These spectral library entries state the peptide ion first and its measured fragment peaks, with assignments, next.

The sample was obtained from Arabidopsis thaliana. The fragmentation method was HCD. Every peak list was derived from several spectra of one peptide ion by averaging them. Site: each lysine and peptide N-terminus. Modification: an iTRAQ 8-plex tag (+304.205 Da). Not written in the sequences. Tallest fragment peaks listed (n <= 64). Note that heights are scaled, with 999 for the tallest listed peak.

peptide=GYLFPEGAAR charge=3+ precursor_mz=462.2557
109.52;112,
109.59;54,
126.05;104,
136.08;999 "immonium Y",
141.09;155,
143.10;170,
147.11;118,
153.11;49,
157.10;149,
157.13;291,
159.08;97,
159.10;57 "y3++",
167.08;136,
170.10;65,
171.07;57,
175.12;121 "y1+",
177.09;371,
183.15;89,
185.09;219,
185.13;196,
195.11;145,
201.18;243,
203.18;171,
207.11;204,
219.19;168,
221.13;55,
249.12;63,
264.13;168,
282.14;265,
305.21;170 "intact tag",
306.14;94,
314.15;145,
332.16;91,
362.23;206 "b1+",
374.21;71 "y4+",
388.28;129,
401.22;187,
497.30;114 "a2+",
508.23;90,
525.29;134 "b2+",
600.31;155 "y6+",
605.29;501,
624.36;85,
785.43;55
How sure: near certain

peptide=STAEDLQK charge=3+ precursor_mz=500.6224
101.07;134 "immonium Q",
102.05;195 "immonium E",
129.10;123,
130.09;121,
136.08;70,
139.09;104,
141.09;241,
143.10;207,
145.10;247,
147.11;164,
149.12;112,
153.11;179,
157.10;93,
159.10;112,
161.11;102,
163.11;123,
173.09;131,
175.12;176,
187.13;81,
201.09;127,
201.12;296,
201.18;999,
203.18;577,
205.19;240,
215.12;97,
219.19;455,
221.19;290,
223.20;127,
227.07;161,
281.18;210,
294.14;119,
298.16;111,
305.21;156 "intact tag",
374.23;316,
376.25;202,
392.24;319 "b1+",
449.26;79,
451.31;687 "y1+",
475.28;381 "b2-H2O+",
493.29;293 "b2+",
536.33;90 "a3+",
546.31;128 "b3-H2O+",
562.34;252 "y2-NH3+",
564.33;255 "b3+",
579.37;102 "y2+",
693.37;161 "b4+",
808.39;426 "b5+"
How sure: near certain

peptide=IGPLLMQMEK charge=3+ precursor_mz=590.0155
101.07;122 "immonium Q",
104.05;482 "immonium M",
109.51;118,
136.08;86,
139.09;59,
141.09;137,
143.10;120,
145.10;139,
147.11;88,
149.07;67,
167.08;124,
169.13;67,
183.15;77,
201.18;435,
203.18;237,
205.19;125,
219.19;254,
221.19;129,
243.08;50,
260.11;124 "int. MQ",
298.16;58,
305.21;168 "intact tag",
344.16;78,
390.30;139 "a1+",
418.29;761 "b1+",
451.32;316 "y1+",
475.31;999 "b2+",
562.35;86 "y2-H2O+",
572.37;97 "b3+",
580.36;188 "y2+",
657.46;410 "a4+",
685.45;749 "b4+",
711.39;121 "y3+",
770.54;122 "a5+",
798.54;286 "b5+"
How sure: near certain